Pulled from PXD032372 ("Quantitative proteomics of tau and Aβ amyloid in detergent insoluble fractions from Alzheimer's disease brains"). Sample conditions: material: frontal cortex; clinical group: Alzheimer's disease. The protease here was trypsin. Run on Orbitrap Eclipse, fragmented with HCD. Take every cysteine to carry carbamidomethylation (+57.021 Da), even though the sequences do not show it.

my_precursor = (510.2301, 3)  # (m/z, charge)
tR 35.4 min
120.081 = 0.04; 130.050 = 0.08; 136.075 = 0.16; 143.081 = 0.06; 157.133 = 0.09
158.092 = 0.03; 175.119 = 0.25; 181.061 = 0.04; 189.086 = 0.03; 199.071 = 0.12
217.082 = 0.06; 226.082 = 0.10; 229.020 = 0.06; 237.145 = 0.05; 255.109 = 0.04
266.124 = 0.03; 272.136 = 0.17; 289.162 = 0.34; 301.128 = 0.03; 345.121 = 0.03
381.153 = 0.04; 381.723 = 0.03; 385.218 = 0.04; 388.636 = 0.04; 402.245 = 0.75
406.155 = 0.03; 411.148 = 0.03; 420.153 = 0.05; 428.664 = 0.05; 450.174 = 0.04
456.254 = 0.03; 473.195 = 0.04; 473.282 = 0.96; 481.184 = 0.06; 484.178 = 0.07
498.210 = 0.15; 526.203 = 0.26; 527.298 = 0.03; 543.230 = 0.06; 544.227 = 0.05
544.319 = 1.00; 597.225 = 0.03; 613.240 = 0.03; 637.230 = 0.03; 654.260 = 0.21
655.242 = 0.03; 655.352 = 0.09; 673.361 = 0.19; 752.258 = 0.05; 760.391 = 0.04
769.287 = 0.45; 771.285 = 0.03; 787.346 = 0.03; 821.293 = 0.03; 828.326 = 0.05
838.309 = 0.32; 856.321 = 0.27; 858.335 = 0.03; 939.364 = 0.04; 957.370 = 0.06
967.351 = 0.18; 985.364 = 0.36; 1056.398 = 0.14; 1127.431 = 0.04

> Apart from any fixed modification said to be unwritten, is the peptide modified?
Yes, list cyclisation to pyroglutamate on the N-terminus.

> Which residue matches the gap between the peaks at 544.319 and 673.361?
They sit 129.042 apart, and that matches glutamate (E) (residue mass 129.043).

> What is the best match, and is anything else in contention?
- (-17.03)-QNYHQDSEAAINR [very strong, 99%]

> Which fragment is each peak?
ion	m/z
y1	175.12
y2	289.16
y3	402.25
y4	473.28
y4 2+	237.15
y5	544.32
y6	673.36
y7	760.39
b2	226.08
b4	526.20
b5	654.26
b6	769.29
b7	856.32
b7 2+	428.66
b8	985.36
b9	1056.40
b10	1127.43
y1-NH3	158.09
y2-NH3	272.14
y3-NH3	385.22
y4-NH3	456.25
y5-NH3	527.30
y6-H2O	655.35
b5-NH3	637.23
b6-NH3	752.26
b7-H2O	838.31
b7-NH3 2+	420.15
b8-H2O	967.35
b8-H2O 2+	484.18
a4	498.21
a7	828.33
a8	957.37
internal-AA	143.08
internal-SE-CO	189.09
internal-SE-H2O	199.07
internal-SE	217.08
internal-HQ	266.12
internal-YH	301.13
internal-HQD	381.15
internal-NYHQ	543.23
immonium Y	136.08

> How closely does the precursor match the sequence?
The calculated m/z is 510.2307, so the error is -1.2 ppm.

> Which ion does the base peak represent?
The ion y5 accounts for m/z 544.319: the last 5 residues (AAINR), charge 1+.

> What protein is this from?
Ferritin heavy chain (FTH1, P02794), residues 11 to 23.

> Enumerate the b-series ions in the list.
b2, b4, b5, b6, b7, b8, b9 and b10.